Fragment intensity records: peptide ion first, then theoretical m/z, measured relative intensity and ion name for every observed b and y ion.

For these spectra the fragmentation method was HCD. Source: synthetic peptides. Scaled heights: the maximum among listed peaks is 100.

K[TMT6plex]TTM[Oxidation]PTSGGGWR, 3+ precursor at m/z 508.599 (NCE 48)
```text
175.119: 100 y1
238.124: 5 y4²⁺
361.198: 8 y2
459.313: 63 b2
475.241: 14 y4
532.263: 42 y5
560.361: 61 b3
619.295: 92 y6
707.396: 8 b4
720.342: 43 y7
817.395: 79 y8
```

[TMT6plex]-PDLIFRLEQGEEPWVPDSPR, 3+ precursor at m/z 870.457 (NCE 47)
```text
175.119: 55 y1
272.172: 26 y2
359.204: 100 y3
442.250: 77 b2
474.231: 4 y4
486.297: 6 b6²⁺
555.334: 38 b3
571.283: 33 y5
607.361: 4 b8²⁺
668.418: 35 b4
670.352: 6 y6
671.390: 2 b9²⁺
699.901: 5 b10²⁺
764.422: 15 b11²⁺
828.943: 8 b12²⁺
856.431: 3 y7
877.470: 5 b13²⁺
953.484: 18 y8
1082.526: 3 y9
1268.591: 2 y11
```

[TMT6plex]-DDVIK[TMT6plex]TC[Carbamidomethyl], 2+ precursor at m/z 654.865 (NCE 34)
```text
179.048: 78 y1
280.096: 5 y2
345.197: 67 b1
460.224: 100 b2
515.321: 50 b5²⁺
559.292: 47 b3
565.845: 38 b6²⁺
637.354: 34 y3
672.377: 38 b4
750.438: 17 y4
849.507: 24 y5
964.534: 13 y6
```

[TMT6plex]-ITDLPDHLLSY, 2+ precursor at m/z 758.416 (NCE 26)
```text
269.113: 3 y2
343.254: 2 b1
495.281: 1 y4
511.279: 96 b7²⁺
559.329: 19 b3
567.821: 100 b8²⁺
624.363: 64 b9²⁺
632.340: 3 y5
667.880: 28 b10²⁺
672.413: 9 b4
844.420: 2 y7
884.493: 13 b6
957.504: 3 y8
1021.552: 5 b7
1134.636: 1 b8
```

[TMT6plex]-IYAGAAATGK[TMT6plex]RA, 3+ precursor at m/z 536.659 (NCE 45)
```text
246.156: 8 y2
330.721: 5 y4²⁺
343.254: 69 b1
452.282: 4 y7²⁺
487.801: 5 y8²⁺
506.318: 41 b2
516.312: 21 y9²⁺
551.830: 17 y10²⁺
577.355: 29 b3
633.362: 58 y11²⁺
634.376: 100 b4
660.435: 6 y4
705.413: 81 b5
761.483: 11 y5
776.450: 33 b6
832.520: 15 y6
847.488: 12 b7
903.557: 15 y7
948.535: 8 b8
974.594: 5 y8
1031.616: 27 y9
1102.653: 19 y10
1265.716: 13 y11
```

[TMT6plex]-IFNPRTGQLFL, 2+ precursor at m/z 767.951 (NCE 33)
```text
279.170: 32 y2
343.254: 76 b1
392.254: 3 y3
429.263: 15 b5²⁺
479.787: 7 b6²⁺
490.323: 31 b2
508.298: 10 b7²⁺
572.327: 22 b8²⁺
604.366: 56 b3
628.869: 64 b9²⁺
678.382: 3 y6
701.418: 2 b4
702.404: 100 b10²⁺
857.519: 2 b5
931.536: 39 y8
1015.589: 3 b7
1045.579: 20 y9
1143.647: 3 b8
1192.647: 71 y10
1256.731: 7 b9
```

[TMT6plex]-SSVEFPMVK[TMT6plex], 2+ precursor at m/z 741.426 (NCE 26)
```text
317.202: 19 b1
376.276: 46 y1
404.234: 17 b2
475.344: 12 y2
503.303: 27 b3
606.385: 6 y3
632.345: 66 b4
703.437: 100 y4
779.414: 71 b5
850.506: 42 y5
876.466: 3 b6
979.548: 23 y6
1007.507: 12 b7
1078.617: 10 y7
1106.575: 17 b8
1165.649: 12 y8
```

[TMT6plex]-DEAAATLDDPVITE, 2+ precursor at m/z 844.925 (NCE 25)
```text
148.060: 22 y1
249.108: 100 y2
362.192: 17 y3
545.277: 10 b3
558.313: 19 y5
616.314: 13 b4
687.351: 28 b5
788.399: 23 b6
901.483: 16 b7
1016.510: 25 b8
1131.537: 68 b9
1327.658: 23 b11
```

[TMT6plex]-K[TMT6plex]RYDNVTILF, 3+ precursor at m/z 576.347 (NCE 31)
```text
166.086: 18 y1
279.170: 12 y2
511.313: 10 b4²⁺
568.335: 4 b5²⁺
617.869: 11 b6²⁺
668.393: 100 b7²⁺
724.935: 86 b8²⁺
781.477: 25 b9²⁺
1335.779: 1 b7
```

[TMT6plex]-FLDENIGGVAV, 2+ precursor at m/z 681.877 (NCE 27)
```text
118.086: 6 y1
189.123: 32 y2
605.350: 6 b3
734.392: 6 b4
848.435: 56 b5
961.519: 32 b6
1018.541: 14 b7
1075.562: 100 b8
1174.631: 21 b9
```

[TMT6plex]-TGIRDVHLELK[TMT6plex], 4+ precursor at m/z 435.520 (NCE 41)
```text
329.216: 5 b4²⁺
331.218: 2 b1
336.864: 3 b7³⁺
376.276: 40 y1
386.729: 100 b5²⁺
388.239: 7 b2
436.264: 21 b6²⁺
489.360: 33 y2
501.323: 4 b3
504.793: 46 b7²⁺
561.335: 2 b8²⁺
618.402: 16 y3
625.856: 1 b9²⁺
731.486: 4 y4
772.451: 4 b5
871.520: 6 b6
```

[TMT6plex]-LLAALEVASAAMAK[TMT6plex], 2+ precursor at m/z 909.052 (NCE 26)
```text
343.254: 36 b1
376.276: 55 y1
447.313: 45 y2
456.338: 45 b2
527.375: 55 b3
578.353: 45 y3
598.413: 55 b4
649.390: 64 y4
711.497: 64 b5
720.428: 36 y5
807.460: 82 y6
840.539: 73 b6
878.497: 100 y7
939.608: 73 b7
977.565: 64 y8
1010.645: 64 b8
1097.677: 27 b9
1106.608: 64 y9
1168.714: 18 b10
1219.692: 45 y10
1239.751: 36 b11
1290.729: 36 y11
1361.766: 36 y12
1370.792: 18 b12
1441.829: 27 b13
1474.850: 27 y13
```